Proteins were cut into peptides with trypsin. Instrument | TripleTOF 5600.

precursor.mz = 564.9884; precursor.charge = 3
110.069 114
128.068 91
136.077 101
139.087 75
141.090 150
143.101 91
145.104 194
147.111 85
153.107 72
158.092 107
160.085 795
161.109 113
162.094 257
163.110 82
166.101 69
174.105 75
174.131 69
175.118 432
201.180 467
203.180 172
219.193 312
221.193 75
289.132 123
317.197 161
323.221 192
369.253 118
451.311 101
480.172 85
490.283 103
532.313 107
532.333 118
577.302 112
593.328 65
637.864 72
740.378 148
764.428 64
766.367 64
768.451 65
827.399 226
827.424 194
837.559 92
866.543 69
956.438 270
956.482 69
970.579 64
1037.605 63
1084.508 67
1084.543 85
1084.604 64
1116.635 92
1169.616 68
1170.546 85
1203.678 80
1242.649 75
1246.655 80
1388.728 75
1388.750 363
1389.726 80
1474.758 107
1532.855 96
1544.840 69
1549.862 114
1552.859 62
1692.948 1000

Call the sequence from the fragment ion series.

The 3+ precursor at m/z 564.9884 corresponds to a neutral mass of 1691.943 Da.

The y series is read from the C-terminus and starts from water plus a proton (19.018):
y1 175.118: +156.100 = R
y 490.283: +315.165 = residues not identified by this step
y 577.302: +87.019 = S
y 740.378: +163.076 = Y
y 827.399: +87.021 = S
y 956.438: +129.039 = E
The whole peptide (MH+) lies 736.51 above the last y ion, matching K(+304.21) with the terminal +304.21

The b ions, taken from the N-terminus, build up from a proton (1.007):
b2 866.543: +865.536 = a gap that may be E + K(+304.21), after taking off the terminal +304.21 (this step gives no order)
b4 1116.635: +250.092 = a gap that may be S + Y (this step gives no order)
b5 1203.678: +87.043 = S

Result: [+304.2054]-K[+304.2054]ESYS[315.165]R, incomplete where a mass is shown.

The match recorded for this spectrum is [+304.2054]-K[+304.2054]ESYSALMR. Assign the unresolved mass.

ALM weighs 315.162, for the gap of 315.165.
Total: 1691.949 Da calculated, 1691.943 Da from the precursor.

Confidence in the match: 0.99
Fragment annotation: 136.077 (immonium Y) | 158.092 (y1-NH3) | 175.118 (y1) | 289.132 (y2-NH3) | 369.253 (b1^2) | 490.283 (y4) | 577.302 (y5) | 593.328 (b5-H2O^2) | 637.864 (b6^2) | 740.378 (y6) | 827.399 (y7) | 866.543 (b2) | 956.438 (y8) | 1116.635 (b4) | 1203.678 (b5) | 1692.948 (precursor)